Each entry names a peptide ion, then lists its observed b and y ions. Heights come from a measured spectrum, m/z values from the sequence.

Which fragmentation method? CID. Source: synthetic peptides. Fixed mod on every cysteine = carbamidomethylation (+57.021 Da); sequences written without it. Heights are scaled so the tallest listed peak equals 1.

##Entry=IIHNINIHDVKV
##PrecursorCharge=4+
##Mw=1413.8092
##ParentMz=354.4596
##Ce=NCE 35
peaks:
(434.582 1.00) y11+++, (396.888 0.16) y10+++, (412.735 0.07) y7++, (345.250 0.05) y3+, (319.187 0.04) b8+++, (526.298 0.04) y9++, (535.791 0.04) b9++, (246.181 0.02) y2+, (364.234 0.02) b3+, (460.277 0.02) y4+
(469.277 0.02) y8++, (313.187 0.01) y8+++, (478.277 0.01) b4+
$$$$

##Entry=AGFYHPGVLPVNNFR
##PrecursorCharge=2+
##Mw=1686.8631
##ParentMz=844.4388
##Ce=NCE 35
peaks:
(1112.621 1.00) y10+, (576.257 0.39) b5+, (746.394 0.26) y6+, (942.483 0.16) b9+, (859.478 0.14) y7+, (1015.568 0.10) y9+, (829.399 0.07) b8+, (1249.680 0.05) y11+, (958.547 0.04) y8+, (556.814 0.03) y10++
(625.344 0.03) y11++, (673.309 0.03) b6+, (706.875 0.03) y12++, (550.273 0.02) y4+, (730.331 0.02) b7+, (780.410 0.02) y13++, (1138.604 0.01) b11+
$$$$

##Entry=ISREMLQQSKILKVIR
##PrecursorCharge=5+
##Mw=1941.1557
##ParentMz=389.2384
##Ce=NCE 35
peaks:
(442.626 1.00) y11+++, (542.864 0.75) y9++, (288.203 0.50) y2+, (478.834 0.50) y8++, (194.139 0.25) y3++, (486.267 0.25) b4+
$$$$

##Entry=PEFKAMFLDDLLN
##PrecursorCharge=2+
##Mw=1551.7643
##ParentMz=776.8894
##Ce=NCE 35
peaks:
(704.344 1.00) b6+, (654.321 0.88) b11++, (728.363 0.84) y12++, (710.863 0.63) b12++, (597.779 0.58) b10++, (1079.523 0.56) b9+, (1307.634 0.56) b11+, (964.496 0.53) b8+, (849.435 0.49) y7+, (851.412 0.47) b7+
(502.266 0.42) b4+, (702.367 0.37) y6+, (1194.550 0.26) b10+, (573.303 0.23) b5+, (374.171 0.19) b3+, (589.283 0.19) y5+, (227.103 0.16) b2+, (1179.608 0.16) y10+, (663.842 0.12) y11++, (980.476 0.12) y8+
(1326.676 0.12) y11+, (590.308 0.09) y10++, (1051.513 0.09) y9+, (1420.718 0.05) b12+
$$$$

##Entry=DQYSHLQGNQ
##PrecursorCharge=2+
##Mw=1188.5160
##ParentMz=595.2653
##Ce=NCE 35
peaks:
(872.390 1.00) b7+, (1043.454 0.44) b9+, (929.411 0.33) b8+, (318.141 0.28) y3+, (946.438 0.24) y8+, (744.331 0.18) b6+, (522.231 0.16) b9++, (244.093 0.14) b2+, (261.119 0.13) y2+, (783.374 0.13) y7+
(446.199 0.11) y4+, (537.752 0.11) y9++, (494.188 0.08) b4+, (559.283 0.08) y5+, (631.247 0.06) b5+, (407.156 0.05) b3+, (696.342 0.05) y6+, (465.209 0.04) b8++, (473.723 0.04) y8++, (436.698 0.03) b7++
$$$$

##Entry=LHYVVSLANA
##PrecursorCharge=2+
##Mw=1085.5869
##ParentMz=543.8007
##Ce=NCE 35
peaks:
(499.277 1.00) b9++, (883.504 0.47) b8+, (612.350 0.33) b5+, (442.255 0.29) b8++, (475.251 0.19) y5+, (812.466 0.19) b7+, (204.098 0.12) y2+, (513.282 0.09) b4+, (406.737 0.08) b7++, (699.382 0.08) b6+
(574.320 0.07) y6+, (275.135 0.06) y3+, (388.219 0.04) y4+, (251.150 0.02) b2+, (414.214 0.02) b3+, (487.259 0.02) y9++, (836.451 0.02) y8+
$$$$

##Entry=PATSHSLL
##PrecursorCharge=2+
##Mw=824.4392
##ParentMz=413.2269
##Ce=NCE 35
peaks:
(347.680 1.00) b7++, (291.138 0.64) b6++, (657.357 0.44) y6+, (694.352 0.28) b7+, (581.268 0.24) b6+, (494.236 0.21) b5+, (169.097 0.19) b2+, (245.186 0.17) y2+, (728.394 0.16) y7+, (247.622 0.13) b5++
(332.218 0.09) y3+, (132.102 0.08) y1+, (357.177 0.07) b4+, (469.277 0.05) y4+, (556.309 0.05) y5+, (270.145 0.04) b3+, (364.701 0.01) y7++
$$$$

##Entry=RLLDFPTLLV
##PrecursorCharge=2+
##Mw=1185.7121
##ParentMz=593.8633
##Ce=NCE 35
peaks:
(535.324 1.00) b9++, (956.556 0.19) b8+, (478.782 0.16) b8++, (231.170 0.05) y2+, (542.355 0.05) y5+, (645.372 0.04) b5+, (498.303 0.02) b4+, (843.472 0.02) b7+, (1069.641 0.02) b9+, (689.423 0.01) y6+
$$$$

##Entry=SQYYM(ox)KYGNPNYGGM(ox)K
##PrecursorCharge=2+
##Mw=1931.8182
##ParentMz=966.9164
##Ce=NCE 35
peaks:
(782.350 1.00) y7+, (1151.483 0.75) b9+, (859.371 0.62) y14++, (1116.478 0.62) y10+, (953.415 0.50) y9+, (777.839 0.25) y13++, (1244.573 0.25) y11+, (896.393 0.12) y8+, (980.418 0.12) b7+
$$$$

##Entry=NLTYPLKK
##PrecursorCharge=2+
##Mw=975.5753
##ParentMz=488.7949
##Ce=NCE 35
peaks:
(749.456 1.00) y6+, (648.408 0.28) y5+, (228.134 0.20) b2+, (431.773 0.07) y7++, (329.182 0.06) b3+, (375.231 0.03) y6++, (275.208 0.02) y2+, (830.477 0.02) b7+, (147.113 0.01) y1+
$$$$

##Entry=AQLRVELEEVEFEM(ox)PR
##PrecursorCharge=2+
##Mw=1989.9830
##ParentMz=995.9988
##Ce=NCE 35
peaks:
(960.480 1.00) y15++, (1296.679 1.00) b11+, (697.399 0.75) b6+, (1572.790 0.75) b13+, (939.526 0.50) b8+, (1068.568 0.50) b9+, (1294.598 0.50) y10+, (695.318 0.25) y5+, (923.429 0.25) y7+, (1052.472 0.25) y8+
(1167.637 0.25) b10+, (1719.826 0.25) b14+
$$$$